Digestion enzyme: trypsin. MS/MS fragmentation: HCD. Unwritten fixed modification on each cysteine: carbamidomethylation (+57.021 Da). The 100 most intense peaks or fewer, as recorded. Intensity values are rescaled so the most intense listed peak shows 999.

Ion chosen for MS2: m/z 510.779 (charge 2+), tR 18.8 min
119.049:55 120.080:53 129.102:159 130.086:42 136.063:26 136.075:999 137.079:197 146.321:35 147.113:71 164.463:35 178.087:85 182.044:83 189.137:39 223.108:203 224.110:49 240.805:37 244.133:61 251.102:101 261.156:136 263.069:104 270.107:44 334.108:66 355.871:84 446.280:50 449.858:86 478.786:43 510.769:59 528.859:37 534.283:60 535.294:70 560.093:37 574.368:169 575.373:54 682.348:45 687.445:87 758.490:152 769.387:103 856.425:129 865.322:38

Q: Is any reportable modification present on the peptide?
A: Yes. On the peptide: oxidation on M2.

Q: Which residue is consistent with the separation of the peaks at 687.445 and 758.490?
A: The gap equals 71.045 and corresponds to alanine (A), which has a residue mass of 71.037.

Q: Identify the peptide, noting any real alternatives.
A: DM[+15.9949]AISALRK (99%)

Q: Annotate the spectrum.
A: 129.102 y1-H2O | 130.086 y1-NH3 | 147.113 y1 | 263.069 b2 | 270.107 b3-CH4SO | 334.108 b3 | 574.368 y5 | 575.373 y5 isotope | 687.445 y6 | 758.490 y7 | 856.425 b8-H2O